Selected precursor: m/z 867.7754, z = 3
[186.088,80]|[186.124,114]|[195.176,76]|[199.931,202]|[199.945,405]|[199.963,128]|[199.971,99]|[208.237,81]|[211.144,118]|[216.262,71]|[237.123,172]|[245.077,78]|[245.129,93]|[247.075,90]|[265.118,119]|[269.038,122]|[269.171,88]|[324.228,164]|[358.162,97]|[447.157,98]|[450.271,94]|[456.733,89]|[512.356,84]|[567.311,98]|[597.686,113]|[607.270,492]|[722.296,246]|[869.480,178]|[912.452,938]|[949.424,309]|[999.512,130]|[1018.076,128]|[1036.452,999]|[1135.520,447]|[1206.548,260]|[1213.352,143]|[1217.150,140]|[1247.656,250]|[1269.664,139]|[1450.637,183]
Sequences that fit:
- ALLTNAPILIMDEAVSNLDSESER, 90%
Modified residues: none; Chemical formula: C110H185N29O41S; Calculated monoisotopic mass: 2600.3003 Da; Precursor error: +1.5 ppm; Share of listed intensity explained: 41%; Cleavages seen: 7 of 23; Protein match: ABC transporter ATP-binding protein (FUT82_14280, A0A0B7GWR6); Protein positions: 493-516; Neutral mass: 2600.304 Da; Stretches of unproven order: A1-M11, D12-E13, N17-L18, S20-R24
Labelled peaks:
mz,ion
324.228,PIL internal
447.157,MDEA internal
567.311,b6-17
607.270,y5
722.296,y6
949.424,y8
1036.452,y9
1135.520,y10
1206.548,y11
1450.637,y13

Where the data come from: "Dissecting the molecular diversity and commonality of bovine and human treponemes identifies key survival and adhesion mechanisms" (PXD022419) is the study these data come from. Conditions of this sample: organism: Treponema phagedenis; material: cell pellet. Proteins were cut into peptides with trypsin. Spectra from Q Exactive.